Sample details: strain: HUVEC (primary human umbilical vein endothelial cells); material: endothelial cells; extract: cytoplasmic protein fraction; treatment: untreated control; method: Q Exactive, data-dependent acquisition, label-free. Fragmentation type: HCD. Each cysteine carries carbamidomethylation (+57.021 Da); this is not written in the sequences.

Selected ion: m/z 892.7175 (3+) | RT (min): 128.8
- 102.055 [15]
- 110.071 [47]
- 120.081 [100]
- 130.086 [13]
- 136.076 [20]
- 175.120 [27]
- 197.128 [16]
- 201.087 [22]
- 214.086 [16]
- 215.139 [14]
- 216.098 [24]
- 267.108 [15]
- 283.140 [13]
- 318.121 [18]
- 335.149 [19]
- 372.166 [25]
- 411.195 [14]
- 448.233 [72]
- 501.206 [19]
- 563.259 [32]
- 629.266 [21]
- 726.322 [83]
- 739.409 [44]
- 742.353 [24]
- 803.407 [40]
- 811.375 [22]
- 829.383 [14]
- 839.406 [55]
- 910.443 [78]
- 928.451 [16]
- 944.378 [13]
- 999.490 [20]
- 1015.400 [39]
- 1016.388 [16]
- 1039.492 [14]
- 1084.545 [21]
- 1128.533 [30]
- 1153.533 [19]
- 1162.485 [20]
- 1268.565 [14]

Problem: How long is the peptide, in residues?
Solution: A total of 22 residues.

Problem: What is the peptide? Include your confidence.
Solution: TTLEHSDCAFM(ox)VDNEAIYDICR
Confidence in the match: 98%

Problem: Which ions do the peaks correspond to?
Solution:
| m/z | ion |
|---|---|
| 102.055 | Imm-E |
| 110.071 | Imm-H |
| 120.081 | Imm-F |
| 136.076 | Imm-Y |
| 175.120 | y1 |
| 197.128 | int(TL-H2O) |
| 201.087 | int(EA) |
| 215.139 | int(TL) |
| 267.108 | int(EH) |
| 318.121 | y2-NH3 |
| 335.149 | y2 |
| 448.233 | y3 |
| 563.259 | y4 |
| 726.322 | y5 |
| 839.406 | y6 |
| 910.443 | y7 |
| 944.378 | b8 |
| 1039.492 | y8 |
| 1153.533 | y9 |
| 1162.485 | b10 |
| 1268.565 | y10 |

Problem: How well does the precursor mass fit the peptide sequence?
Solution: Compared with the calculated m/z (892.7173), the error amounts to +0.2 ppm.

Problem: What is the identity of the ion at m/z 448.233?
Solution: At m/z 448.233: y3, corresponding to the last 3 residues (ICR), charge 1+.